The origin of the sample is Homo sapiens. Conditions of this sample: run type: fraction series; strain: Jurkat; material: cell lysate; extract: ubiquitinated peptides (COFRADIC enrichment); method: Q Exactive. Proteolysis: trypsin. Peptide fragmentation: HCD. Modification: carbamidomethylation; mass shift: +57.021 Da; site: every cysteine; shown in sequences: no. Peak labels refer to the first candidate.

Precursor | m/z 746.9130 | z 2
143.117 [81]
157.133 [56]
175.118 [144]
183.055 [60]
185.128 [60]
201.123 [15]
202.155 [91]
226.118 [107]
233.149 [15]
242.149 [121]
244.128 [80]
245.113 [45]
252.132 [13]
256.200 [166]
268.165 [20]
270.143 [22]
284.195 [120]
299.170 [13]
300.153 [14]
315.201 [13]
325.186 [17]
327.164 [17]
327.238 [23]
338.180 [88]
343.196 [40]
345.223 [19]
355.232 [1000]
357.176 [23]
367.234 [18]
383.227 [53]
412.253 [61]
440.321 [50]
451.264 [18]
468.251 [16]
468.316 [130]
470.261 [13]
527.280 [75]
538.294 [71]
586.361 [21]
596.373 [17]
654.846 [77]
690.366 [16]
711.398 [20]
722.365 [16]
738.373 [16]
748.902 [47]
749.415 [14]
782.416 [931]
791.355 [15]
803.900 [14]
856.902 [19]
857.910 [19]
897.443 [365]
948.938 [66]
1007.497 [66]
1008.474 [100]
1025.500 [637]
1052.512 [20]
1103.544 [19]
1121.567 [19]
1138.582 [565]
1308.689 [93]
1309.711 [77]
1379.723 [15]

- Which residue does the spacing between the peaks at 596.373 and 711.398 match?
  The step is 115.025; aspartate (D) has residue mass 115.027 and matches it.

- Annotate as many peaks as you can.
  143.117: imm. K(ac) | 157.133: a(2) | 175.118: y(1) | 185.128: b(2) | 201.123: int(SL) | 242.149: int(AK[Acetyl]) | 256.200: int(K[Acetyl]L-28) | 284.195: int(K[Acetyl]L) | 327.238: a(3) | 338.180: y(2) | 355.232: b(3) | 357.176: int(LQD) | 412.253: int(K[Acetyl]LQ) | 440.321: a(4) | 451.264: y(3) | 468.316: b(4) | 527.280: int(K[Acetyl]LQD) | 538.294: y(4) | 596.373: b(5) | 654.846: y(10)^2 | 690.366: y(11)^2 | 711.398: b(6) | 782.416: y(6) | 897.443: y(7) | 1007.497: y(8)-18 | 1008.474: y(8)-17 | 1025.500: y(8) | 1121.567: y(9)-17 | 1138.582: y(9) | 1308.689: y(10) | 1379.723: y(11)

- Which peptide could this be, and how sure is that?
  LAK[Acetyl]LQDPFSLYR [0.99]

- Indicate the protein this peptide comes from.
  Succinate dehydrogenase [ubiquinone] iron-sulfur subunit, mitochondrial (SDHB, P21912), residues 231 to 242.

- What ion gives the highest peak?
  m/z 355.232 corresponds to b(3), i.e. the first 3 residues (LAK), charge 1+.

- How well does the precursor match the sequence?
  Computed m/z 746.9116, giving +1.9 ppm error.